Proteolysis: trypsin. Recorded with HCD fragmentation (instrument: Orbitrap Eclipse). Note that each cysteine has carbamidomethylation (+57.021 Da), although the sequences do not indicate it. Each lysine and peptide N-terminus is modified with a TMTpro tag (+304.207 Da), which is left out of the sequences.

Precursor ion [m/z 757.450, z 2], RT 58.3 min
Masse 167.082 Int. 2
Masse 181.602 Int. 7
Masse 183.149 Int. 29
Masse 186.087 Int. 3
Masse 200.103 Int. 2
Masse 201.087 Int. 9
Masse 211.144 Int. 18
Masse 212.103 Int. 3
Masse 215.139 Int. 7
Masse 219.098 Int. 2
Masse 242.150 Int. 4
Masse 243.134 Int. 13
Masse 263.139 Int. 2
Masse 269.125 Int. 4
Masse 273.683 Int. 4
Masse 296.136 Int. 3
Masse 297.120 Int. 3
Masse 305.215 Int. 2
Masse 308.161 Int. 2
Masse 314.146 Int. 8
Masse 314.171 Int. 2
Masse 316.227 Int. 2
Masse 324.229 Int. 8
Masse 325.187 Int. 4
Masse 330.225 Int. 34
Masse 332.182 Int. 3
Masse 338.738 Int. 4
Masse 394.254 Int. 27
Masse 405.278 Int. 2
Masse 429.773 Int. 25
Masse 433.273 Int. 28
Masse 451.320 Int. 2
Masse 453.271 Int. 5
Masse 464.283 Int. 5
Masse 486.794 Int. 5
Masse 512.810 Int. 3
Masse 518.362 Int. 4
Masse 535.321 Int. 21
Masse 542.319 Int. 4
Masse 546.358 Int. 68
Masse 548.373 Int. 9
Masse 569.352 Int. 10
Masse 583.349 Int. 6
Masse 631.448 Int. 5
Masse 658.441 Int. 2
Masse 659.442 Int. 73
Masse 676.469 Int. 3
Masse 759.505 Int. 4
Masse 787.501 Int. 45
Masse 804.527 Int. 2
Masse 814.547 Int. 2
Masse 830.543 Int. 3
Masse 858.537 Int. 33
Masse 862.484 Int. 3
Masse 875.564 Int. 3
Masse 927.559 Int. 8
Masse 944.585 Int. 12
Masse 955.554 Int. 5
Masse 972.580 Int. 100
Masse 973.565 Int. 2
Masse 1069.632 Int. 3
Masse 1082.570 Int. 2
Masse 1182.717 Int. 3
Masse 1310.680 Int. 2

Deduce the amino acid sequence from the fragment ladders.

Precursor m/z 757.450, charge 2+, neutral mass 1512.885 Da.

y ladder as read from the C-terminus, with water plus a proton (19.018) as the base:
y2 219.098: +200.080 = maybe A + E; order not shown
y3 332.182: +113.084 = L/I
y5 542.319: +210.137 = maybe L/I + P; order not shown
Delta mass, final y ion to intact peptide (MH+): 971.57 = residues left unassigned

b-ion series, N-terminus onward, starting at 1.007 (a proton):
b1 433.273: +432.266 = Q with the terminal +304.21
b2 546.358: +113.085 = L/I
b3 659.442: +113.084 = L/I
b4 787.501: +128.059 = Q
b5 858.537: +71.036 = A
b6 972.580: +114.043 = N
b7 1069.632: +97.052 = P
b8 1182.717: +113.085 = L/I
From the final b ion to the whole peptide (MH+ minus water): 313.17 = residues left unassigned

The steps fix QLLQANPLL[gap 200.080], where a mass stands for residues that they leave open. Mass does not tell L from I, so L stands for either.

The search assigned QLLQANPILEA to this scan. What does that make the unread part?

EA weighs 200.080, for the gap of 200.080.
The whole peptide comes to 1512.884 Da, against 1512.885 measured.

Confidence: very likely
Competing matches: QIIQANPLLEA - long shot
Ions assigned for the leading candidate:
y(2): 219.098
y(3): 332.182
y(5): 542.319
b(1): 433.273
b(2): 546.358
b(3): 659.442
b(4): 787.501
b(5): 858.537
b(6): 972.580
b(7): 1069.632
b(8): 1182.717
y(2)-H2O: 201.087
y(3)-H2O: 314.171
b(6)-NH3: 955.554
a(1): 405.278
a(2): 518.362
a(3): 631.448
a(4): 759.505
a(5): 830.543
a(6): 944.585
int. PI-CO: 183.149
int. AN: 186.087
int. QA: 200.103
int. PI: 211.144
int. NP: 212.103
int. LE-CO: 215.139
int. LQ: 242.150
int. LE: 243.134
int. QAN: 314.146
int. PIL: 324.229
int. NPI: 325.187
int. PILE: 453.271
tag ion: 305.215